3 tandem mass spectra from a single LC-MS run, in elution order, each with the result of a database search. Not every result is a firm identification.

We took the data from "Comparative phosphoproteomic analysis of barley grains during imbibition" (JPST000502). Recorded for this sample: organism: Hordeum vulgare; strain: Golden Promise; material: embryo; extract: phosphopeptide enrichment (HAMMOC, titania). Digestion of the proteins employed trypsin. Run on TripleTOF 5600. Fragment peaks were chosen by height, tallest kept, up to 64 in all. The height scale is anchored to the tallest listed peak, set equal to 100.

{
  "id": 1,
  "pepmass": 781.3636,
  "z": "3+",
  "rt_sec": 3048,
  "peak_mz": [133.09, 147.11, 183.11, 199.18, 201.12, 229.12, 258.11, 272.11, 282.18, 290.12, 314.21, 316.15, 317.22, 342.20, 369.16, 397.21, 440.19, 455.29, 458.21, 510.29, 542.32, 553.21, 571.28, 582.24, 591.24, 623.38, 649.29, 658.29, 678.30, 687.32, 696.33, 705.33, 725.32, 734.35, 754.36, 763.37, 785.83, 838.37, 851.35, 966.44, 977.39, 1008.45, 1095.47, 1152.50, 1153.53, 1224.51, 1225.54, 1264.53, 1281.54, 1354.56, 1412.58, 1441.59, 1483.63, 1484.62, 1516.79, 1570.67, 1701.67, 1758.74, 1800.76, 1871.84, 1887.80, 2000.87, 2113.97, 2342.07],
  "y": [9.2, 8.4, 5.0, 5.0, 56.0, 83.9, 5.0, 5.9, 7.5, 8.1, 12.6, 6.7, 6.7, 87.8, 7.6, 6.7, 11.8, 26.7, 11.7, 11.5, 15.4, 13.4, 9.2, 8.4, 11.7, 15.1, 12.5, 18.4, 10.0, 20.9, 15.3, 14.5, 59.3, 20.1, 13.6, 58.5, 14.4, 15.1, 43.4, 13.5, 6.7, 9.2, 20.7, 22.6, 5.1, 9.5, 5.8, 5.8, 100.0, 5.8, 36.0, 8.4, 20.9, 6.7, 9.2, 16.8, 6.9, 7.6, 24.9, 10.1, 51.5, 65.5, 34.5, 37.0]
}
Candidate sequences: {"DLILSVMSAMGEEQIC(gsh)AVK": 0.85}
Precursor mass error: +0.7 ppm; Measured neutral mass: 2341.069 Da
Annotation: 147.11 y1+, 317.22 y3+, 838.37 y5+, 966.44 y6+, 1095.47 y7+, 1224.51 y8+, 1281.54 y9+, 1412.58 y10+, 1483.63 y11+, 1570.67 y12+, 785.83 y12++, 1701.67 y13+, 851.35 y13++, 1800.76 y14+, 1887.80 y15+, 2000.87 y16+, 2113.97 y17+, 705.33 y17+++, 229.12 b2+, 342.20 b3+, 455.29 b4+, 542.32 b5+, 1264.53 y9-NH3+, 623.38 b6-H2O+, 201.12 a2+, 314.21 a3+, 2342.07 parent+, 258.11 internal-EQ

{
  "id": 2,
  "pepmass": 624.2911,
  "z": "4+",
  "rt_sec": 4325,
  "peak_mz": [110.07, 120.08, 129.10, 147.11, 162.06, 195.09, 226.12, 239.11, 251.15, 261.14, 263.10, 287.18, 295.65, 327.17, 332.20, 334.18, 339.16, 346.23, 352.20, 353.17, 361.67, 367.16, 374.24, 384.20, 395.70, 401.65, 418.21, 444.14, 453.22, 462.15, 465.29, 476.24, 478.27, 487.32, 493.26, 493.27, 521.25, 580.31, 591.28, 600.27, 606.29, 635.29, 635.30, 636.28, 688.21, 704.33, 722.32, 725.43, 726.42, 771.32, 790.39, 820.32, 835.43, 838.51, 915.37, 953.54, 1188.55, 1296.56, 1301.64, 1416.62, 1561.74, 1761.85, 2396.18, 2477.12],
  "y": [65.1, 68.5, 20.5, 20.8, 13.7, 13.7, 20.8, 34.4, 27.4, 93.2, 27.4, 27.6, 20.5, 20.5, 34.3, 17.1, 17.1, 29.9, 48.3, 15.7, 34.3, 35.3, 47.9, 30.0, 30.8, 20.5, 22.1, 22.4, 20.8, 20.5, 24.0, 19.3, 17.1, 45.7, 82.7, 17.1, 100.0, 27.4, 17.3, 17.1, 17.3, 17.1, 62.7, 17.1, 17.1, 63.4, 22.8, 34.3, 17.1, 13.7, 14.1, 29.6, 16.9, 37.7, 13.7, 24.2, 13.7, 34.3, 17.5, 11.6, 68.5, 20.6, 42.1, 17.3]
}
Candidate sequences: {"RSAS(ph)HNSLSGSDDFDLTHLLNK": 0.50, "RS(ph)ASHNSLSGSDDFDLTHLLNK": 0.45}
Measured neutral mass: 2493.135 Da
Annotation (best match): 374.24 y3+, 487.32 y4+, 725.43 y6+, 838.51 y7+, 953.54 y8+, 1561.74 y14+, 521.25 y14+++, 1761.85 y16+, 820.32 b7+, 771.32 b14++, 129.10 y1-H2O+, 384.20 b4-H3PO4+, 635.30 b6-H3PO4+, 722.32 b7-H3PO4+, 361.67 b7-H3PO4++, 401.65 b7-H2O++, 835.43 b8-H3PO4+, 915.37 b8-H2O+, 418.21 b8-H3PO4++, 591.28 b12-H3PO4++, 1296.56 b13-H3PO4+, 287.18 a3+, 251.15 internal-HL, 263.10 internal-DF, 352.20 internal-LTH, 478.27 internal-HLLN, 110.07 imm(H), 120.08 imm(F)

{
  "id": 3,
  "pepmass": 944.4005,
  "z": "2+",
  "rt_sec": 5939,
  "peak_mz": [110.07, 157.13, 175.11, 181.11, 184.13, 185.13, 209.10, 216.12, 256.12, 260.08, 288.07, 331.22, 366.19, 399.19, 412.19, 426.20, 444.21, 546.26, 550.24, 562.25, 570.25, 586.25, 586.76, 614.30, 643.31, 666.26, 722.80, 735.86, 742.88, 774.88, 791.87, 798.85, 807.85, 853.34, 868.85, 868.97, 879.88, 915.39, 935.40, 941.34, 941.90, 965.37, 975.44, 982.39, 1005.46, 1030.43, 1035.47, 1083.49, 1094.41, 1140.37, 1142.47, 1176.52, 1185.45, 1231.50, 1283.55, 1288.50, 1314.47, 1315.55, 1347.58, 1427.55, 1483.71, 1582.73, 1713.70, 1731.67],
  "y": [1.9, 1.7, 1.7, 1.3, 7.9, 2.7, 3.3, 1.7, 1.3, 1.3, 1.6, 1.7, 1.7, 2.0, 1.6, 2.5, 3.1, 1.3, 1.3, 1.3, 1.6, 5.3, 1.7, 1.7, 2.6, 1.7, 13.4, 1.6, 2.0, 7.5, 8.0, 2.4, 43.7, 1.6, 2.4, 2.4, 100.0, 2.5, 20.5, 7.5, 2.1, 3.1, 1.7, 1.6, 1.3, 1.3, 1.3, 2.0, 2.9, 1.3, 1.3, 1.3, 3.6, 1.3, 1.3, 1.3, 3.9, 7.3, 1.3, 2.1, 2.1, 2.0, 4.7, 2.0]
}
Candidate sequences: {"ALSGDLGYEENC(gsh)RR": 0.85}
Precursor mass error: -1.2 ppm; Measured neutral mass: 1886.786 Da
Annotation: 331.22 y2+, 853.34 y4+, 982.39 y5+, 666.26 y8++, 722.80 y9++, 185.13 b2+, 444.21 b5+, 614.30 b7+, 1035.47 b10+, 1713.70 b13+, 965.37 y5-NH3+, 1094.41 y6-NH3+, 1314.47 y8-NH3+, 1427.55 y9-NH3+, 426.20 b5-H2O+, 935.40 parent-H2O++